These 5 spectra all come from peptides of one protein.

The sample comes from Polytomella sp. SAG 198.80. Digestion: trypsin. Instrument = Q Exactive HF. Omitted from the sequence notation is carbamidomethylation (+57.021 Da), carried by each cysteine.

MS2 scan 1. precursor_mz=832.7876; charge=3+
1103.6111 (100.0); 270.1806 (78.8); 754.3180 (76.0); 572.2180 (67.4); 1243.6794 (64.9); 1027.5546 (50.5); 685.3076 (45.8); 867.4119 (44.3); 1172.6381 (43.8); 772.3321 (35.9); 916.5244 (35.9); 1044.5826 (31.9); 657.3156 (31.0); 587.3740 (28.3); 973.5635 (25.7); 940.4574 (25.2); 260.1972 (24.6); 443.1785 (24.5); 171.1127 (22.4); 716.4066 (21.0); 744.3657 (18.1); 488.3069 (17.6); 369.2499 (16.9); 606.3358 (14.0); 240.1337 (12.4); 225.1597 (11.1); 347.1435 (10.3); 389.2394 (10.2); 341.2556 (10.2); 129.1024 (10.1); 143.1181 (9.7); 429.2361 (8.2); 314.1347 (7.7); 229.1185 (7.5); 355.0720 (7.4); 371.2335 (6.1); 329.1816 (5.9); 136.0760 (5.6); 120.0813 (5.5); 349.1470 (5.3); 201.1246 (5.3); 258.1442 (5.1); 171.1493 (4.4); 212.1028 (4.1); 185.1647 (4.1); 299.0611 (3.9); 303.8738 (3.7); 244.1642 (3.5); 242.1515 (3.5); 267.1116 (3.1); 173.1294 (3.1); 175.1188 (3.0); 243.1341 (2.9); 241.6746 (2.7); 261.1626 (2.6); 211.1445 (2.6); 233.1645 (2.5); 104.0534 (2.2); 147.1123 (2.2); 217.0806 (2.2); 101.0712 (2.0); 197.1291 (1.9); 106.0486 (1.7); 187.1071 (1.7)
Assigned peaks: 260.20 is y2 +KL; 389.24 is y3 +E; 488.31 is y4 +V; 587.37 is y5 +V; 716.41 is y6 +E; 916.52 is y8 +TV; 1044.58 is y9 +Q; 1172.64 is y10 +Q; 1243.68 is y11 +A; 171.11 is b2 +AV; 270.18 is b3 +V; 369.25 is b4 +V; 940.46 is b9; 371.23 is y3-H2O; 1027.55 is y9-NH3; 143.12 is a2; 341.26 is a4; 173.13 is int. LS-CO; 197.13 is int. VP; 201.12 is int. LS; 217.08 is int. TD; 229.12 is int. VE; 240.13 is int. EK-H2O; 243.13 is int. EL; 258.14 is int. EK; 314.13 is int. PTD; 329.18 is int. QTV; 429.24 is int. TVEV; 443.18 is int. PTDE; 572.22 is int. PTDEE; 101.07 is imm. Q
Suggested sequence: AVVVPTDEELSIAQQTVEVVEKL
Confidence: 99%
Competing matches: -

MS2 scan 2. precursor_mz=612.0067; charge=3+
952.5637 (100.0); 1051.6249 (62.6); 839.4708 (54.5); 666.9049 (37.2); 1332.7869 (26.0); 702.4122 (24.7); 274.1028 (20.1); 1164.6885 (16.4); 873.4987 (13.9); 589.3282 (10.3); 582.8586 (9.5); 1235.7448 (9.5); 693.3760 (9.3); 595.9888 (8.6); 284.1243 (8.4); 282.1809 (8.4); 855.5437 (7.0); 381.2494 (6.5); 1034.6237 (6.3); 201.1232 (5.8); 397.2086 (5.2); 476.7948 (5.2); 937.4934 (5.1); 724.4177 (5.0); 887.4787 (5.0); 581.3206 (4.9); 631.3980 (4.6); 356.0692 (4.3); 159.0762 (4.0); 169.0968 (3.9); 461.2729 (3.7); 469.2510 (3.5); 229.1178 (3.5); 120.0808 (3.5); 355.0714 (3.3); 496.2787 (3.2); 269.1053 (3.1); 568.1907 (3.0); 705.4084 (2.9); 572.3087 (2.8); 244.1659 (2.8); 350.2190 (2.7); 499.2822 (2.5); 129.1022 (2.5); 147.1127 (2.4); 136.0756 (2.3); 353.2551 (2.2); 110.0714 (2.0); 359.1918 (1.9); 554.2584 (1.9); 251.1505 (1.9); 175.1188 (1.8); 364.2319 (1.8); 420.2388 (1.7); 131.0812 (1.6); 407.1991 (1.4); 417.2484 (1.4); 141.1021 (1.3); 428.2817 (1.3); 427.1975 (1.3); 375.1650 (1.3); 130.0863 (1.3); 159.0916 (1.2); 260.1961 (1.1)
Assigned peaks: 147.11 is y1 +K; 260.20 is y2 +L; 461.27 is y4 +NS; 589.33 is y5 +Q; 702.41 is y6 +L; 839.47 is y7 +H; 420.24 is y7++; 952.56 is y8 +L; 1051.62 is y9 +V; 582.86 is y10++ +L; 1235.74 is y11 +A; 1332.79 is y12 +P; 666.90 is y12++; 724.42 is y13++ +D; 159.08 is b2 +TG; 274.10 is b3 +D; 129.10 is y1-H2O; 130.09 is y1-NH3; 572.31 is y5-NH3; 131.08 is a2; 141.10 is int. PA-CO; 169.10 is int. PA; 201.12 is int. SL; 229.12 is int. DI; 251.15 is int. LH; 282.18 is int. PAL; 284.12 is int. DPA; 350.22 is int. VLH; 364.23 is int. LHL; 381.25 is int. PALV; 397.21 is int. IDPA; 110.07 is imm. H
Suggested sequence: TGDIDPALVLHLQNSLK
Confidence: 99%
Competing matches: -

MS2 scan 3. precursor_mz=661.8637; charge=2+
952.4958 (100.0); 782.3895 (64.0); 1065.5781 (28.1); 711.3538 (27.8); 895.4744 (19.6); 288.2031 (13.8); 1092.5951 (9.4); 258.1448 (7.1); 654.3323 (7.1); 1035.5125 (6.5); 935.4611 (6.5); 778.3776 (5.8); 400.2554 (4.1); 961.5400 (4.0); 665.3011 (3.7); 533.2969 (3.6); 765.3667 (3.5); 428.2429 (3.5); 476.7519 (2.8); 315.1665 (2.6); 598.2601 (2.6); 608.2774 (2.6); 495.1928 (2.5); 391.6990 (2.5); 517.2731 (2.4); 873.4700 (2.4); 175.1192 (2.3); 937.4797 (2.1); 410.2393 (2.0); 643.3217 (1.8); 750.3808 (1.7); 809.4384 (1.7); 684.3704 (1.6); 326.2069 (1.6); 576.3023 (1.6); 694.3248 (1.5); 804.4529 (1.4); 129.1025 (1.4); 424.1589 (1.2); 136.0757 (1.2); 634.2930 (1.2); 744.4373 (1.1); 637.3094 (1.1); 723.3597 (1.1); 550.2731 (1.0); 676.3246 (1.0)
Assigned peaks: 175.12 is y1 +R; 288.20 is y2 +L; 517.27 is y4 +ND; 654.33 is y5 +H; 711.35 is y6 +G; 782.39 is y7 +A; 391.70 is y7++; 895.47 is y8 +I; 952.50 is y9 +G; 476.75 is y9++; 1065.58 is y10 +L; 533.30 is y10++; 258.14 is b3 +SGL; 1035.51 is b11; 637.31 is y5-NH3; 694.32 is y6-NH3; 765.37 is y7-NH3; 935.46 is y9-NH3; 410.24 is b5-H2O; 424.16 is int. GHND
Suggested sequence: SGLLGIAGHNDLR
Confidence: 99%
Competing matches: -

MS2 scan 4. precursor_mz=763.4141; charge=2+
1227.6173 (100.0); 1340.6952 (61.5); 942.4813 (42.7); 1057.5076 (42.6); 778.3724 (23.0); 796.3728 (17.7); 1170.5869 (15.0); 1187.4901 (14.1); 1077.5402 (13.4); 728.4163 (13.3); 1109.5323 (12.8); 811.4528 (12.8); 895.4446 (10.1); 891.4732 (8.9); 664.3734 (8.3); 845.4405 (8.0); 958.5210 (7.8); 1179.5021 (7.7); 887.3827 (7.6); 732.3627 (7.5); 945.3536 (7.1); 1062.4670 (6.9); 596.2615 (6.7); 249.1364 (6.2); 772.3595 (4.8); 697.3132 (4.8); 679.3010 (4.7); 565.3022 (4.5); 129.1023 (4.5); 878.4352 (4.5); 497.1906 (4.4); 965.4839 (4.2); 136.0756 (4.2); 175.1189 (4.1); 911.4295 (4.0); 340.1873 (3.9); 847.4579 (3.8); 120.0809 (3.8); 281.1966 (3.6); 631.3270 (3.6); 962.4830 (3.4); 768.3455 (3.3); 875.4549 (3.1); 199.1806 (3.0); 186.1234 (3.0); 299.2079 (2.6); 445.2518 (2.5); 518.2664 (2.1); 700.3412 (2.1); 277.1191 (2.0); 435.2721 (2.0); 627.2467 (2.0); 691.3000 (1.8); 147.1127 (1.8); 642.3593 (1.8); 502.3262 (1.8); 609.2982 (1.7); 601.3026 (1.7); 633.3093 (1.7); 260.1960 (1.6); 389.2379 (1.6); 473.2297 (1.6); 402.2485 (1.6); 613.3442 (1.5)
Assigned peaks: 175.12 is y1 +R; 402.25 is y3 +QV; 565.30 is y4 +Y; 664.37 is y5 +V; 811.45 is y6 +F; 942.48 is y7 +M; 1057.51 is y8 +D; 1170.59 is y9 +L; 1227.62 is y10 +G; 1340.70 is y11 +L; 186.12 is b2 +GK; 299.21 is b3 +L; 281.20 is b3-H2O; 120.08 is imm. F; 136.08 is imm. Y
Suggested sequence: GKLGLDMFVYQVR
Confidence: 99%
Competing matches: -

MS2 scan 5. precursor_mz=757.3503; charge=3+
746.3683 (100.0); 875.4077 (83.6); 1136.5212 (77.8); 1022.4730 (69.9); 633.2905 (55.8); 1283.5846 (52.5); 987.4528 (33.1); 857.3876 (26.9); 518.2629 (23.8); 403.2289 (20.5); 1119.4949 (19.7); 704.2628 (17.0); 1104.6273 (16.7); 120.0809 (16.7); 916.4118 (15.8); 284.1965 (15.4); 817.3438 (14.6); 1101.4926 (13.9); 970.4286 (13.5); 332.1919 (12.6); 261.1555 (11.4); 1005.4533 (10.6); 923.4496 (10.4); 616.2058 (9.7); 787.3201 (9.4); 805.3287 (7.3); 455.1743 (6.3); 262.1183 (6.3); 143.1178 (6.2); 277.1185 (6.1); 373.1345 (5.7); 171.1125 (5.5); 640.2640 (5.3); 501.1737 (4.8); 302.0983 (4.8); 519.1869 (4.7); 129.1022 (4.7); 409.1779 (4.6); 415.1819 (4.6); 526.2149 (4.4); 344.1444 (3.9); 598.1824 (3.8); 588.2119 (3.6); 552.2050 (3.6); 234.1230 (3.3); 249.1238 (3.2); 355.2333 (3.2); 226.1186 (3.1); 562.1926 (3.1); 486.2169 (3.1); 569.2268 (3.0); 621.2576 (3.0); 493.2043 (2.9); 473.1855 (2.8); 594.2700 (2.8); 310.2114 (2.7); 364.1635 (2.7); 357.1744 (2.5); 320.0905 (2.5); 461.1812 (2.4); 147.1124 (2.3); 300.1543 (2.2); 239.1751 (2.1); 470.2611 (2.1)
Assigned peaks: 147.11 is y1 +K; 261.16 is y2 +N; 332.19 is y3 +A; 403.23 is y4 +A; 746.37 is y7 +LDD; 875.41 is y8 +E; 1022.47 is y9 +F; 1136.52 is y10 +N; 1283.58 is y11 +F; 171.11 is b2 +GL; 284.20 is b3 +I; 355.23 is b4 +A; 470.26 is b5 +D; 916.41 is b9; 987.45 is b10 +A; 129.10 is y1-H2O; 1005.45 is y9-NH3; 1119.49 is y10-NH3; 970.43 is b10-NH3; 143.12 is a2; 234.12 is int. FN-CO; 249.12 is int. FE-CO; 262.12 is int. FN; 277.12 is int. FE; 300.15 is int. IAD; 302.10 is int. DDA; 320.09 is int. DGM(+15.99); 344.14 is int. LDD; 357.17 is int. IADG; 373.13 is int. DDAA; 415.18 is int. LDDA; 461.18 is int. M(+15.99)QNA; 473.19 is int. ELDD; 120.08 is imm. F
Suggested sequence: GLIADGM(+15.99)QNAFNFELDDAANK
Confidence: 99%
Competing matches: -

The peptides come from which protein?
Probable acetate kinase (PPAR00522_LOCUS19293, A0A7S0VF08, Polytomella parva).

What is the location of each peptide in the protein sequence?
TGDIDPALVLHLQNSLK (252-268), SGLLGIAGHNDLR (282-294), GKLGLDMFVYQVR (307-319), GLIADGMQNAFNFELDDAANK (351-371), AVVVPTDEELSIAQQTVEVVEKL (390-412).

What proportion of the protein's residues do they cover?
In residues: 87 of 412, or 21%.